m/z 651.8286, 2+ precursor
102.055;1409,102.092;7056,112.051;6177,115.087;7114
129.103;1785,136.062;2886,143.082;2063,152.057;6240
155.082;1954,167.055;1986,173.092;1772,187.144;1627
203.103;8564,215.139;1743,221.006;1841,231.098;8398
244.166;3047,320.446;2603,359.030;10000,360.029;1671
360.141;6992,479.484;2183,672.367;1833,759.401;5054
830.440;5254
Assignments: 244.166 = y2 | 672.367 = y6 | 759.401 = y7 | 830.440 = y8 | 231.098 = b2 | 360.141 = b3 | 129.103 = y1-H2O | 203.103 = a2 | 102.055 = imm(E)
Match: TEELASTQQAPK 99%
Formula: C54H91N15O22
Calculated mass: 1301.6463 Da
Matched intensity: 42%
Backbone bonds with an ion: 6 of 11
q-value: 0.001

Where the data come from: Organism(s): Drosophila melanogaster. Protein cleavage by trypsin. Fragmentation by HCD; spectra measured on Q Exactive.